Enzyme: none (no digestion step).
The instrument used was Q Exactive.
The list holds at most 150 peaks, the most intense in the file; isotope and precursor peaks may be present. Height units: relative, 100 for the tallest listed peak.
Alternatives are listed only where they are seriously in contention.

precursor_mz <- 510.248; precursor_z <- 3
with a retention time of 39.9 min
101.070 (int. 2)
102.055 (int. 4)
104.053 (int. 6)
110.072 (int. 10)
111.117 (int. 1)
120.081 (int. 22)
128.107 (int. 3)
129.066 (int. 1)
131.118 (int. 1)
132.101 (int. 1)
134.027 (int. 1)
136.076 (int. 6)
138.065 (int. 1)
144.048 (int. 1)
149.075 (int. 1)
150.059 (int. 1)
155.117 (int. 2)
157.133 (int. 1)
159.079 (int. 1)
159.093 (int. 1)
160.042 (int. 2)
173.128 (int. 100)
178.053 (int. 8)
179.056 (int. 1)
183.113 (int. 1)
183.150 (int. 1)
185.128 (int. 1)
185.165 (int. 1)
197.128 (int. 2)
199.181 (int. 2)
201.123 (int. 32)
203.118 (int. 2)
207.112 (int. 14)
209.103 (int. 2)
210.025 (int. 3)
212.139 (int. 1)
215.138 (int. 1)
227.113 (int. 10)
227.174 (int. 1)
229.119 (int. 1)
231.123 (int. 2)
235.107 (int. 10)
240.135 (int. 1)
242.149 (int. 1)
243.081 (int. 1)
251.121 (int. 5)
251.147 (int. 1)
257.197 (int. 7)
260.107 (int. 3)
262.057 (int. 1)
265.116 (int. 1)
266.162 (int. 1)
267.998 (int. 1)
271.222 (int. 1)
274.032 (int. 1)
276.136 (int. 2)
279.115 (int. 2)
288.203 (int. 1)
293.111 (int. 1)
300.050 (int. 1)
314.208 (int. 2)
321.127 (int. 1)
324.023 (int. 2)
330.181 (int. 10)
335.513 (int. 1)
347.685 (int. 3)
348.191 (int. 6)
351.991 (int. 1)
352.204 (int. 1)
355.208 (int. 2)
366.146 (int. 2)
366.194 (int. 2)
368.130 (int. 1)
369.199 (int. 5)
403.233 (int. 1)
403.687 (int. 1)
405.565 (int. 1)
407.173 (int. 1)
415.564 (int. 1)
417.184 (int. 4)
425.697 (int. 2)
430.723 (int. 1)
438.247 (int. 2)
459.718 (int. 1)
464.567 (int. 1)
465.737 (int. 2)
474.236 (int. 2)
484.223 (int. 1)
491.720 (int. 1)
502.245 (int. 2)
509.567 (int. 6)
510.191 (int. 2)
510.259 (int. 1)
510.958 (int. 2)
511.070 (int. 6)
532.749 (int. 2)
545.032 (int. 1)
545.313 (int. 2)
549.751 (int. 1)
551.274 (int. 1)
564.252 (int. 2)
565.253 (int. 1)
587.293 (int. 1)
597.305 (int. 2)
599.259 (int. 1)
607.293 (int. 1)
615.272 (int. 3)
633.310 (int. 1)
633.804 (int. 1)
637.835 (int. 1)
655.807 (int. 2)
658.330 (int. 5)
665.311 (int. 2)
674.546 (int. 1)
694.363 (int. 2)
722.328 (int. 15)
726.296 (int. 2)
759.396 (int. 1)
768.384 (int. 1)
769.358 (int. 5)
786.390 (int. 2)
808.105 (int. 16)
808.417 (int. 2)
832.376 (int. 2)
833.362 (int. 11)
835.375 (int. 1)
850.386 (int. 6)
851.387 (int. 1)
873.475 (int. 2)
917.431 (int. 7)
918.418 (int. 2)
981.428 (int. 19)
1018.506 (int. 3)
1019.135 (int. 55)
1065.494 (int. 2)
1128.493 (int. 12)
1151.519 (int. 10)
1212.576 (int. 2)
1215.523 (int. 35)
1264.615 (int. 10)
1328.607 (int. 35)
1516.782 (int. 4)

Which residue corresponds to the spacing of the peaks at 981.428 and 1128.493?
Measured gap 147.065 versus residue mass 147.068: a match to phenylalanine (F).

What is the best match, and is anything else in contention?
1) SLLSFMQGYM(ox)KHA (0.99)

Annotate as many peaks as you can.
227.113: y_2, 355.208: y_3, 502.245: y_4, 665.311: y_5, 722.328: y_6, 850.386: y_7, 425.697: y_7 2+, 981.428: y_8, 1128.493: y_9, 1215.523: y_10, 1328.607: y_11, 201.123: b_2, 314.208: b_3, 209.103: y_2-H2O, 438.247: y_4-CH4SO, 658.330: y_6-CH4SO, 786.390: y_7-CH4SO, 833.362: y_7-NH3, 417.184: y_7-NH3 2+, 917.431: y_8-CH4SO, 599.259: y_10-H2O 2+, 1264.615: y_11-CH4SO, 655.807: y_11-H2O 2+, 183.113: b_2-H2O, 173.128: a_2, 199.181: internal LL-CO, 207.112: internal SF-CO, 227.174: internal LL, 235.107: internal SF, 251.121: internal FM-CO, 260.107: internal MQ, 266.162: internal KH, 276.136: internal M(ox)K, 279.115: internal FM, 330.181: internal LSF-H2O, 348.191: internal LSF, 366.146: internal SFM, 368.130: internal GYM(ox), 407.173: internal FMQ, 101.070: Imm-Q, 104.053: Imm-M, 110.072: Imm-H, 120.081: Imm-F, 136.076: Imm-Y, 851.387: y_7 isotope

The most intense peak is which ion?
Ion: a_2. m/z: 173.128. Corresponds to the first 2 residues (SL), charge 1+, minus CO.

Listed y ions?
y2, y3, y4, y5, y6, y7, y8, y9, y10 and y11.

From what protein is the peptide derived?
Apolipoprotein C-III (APOC3, P02656), residues 27 to 39.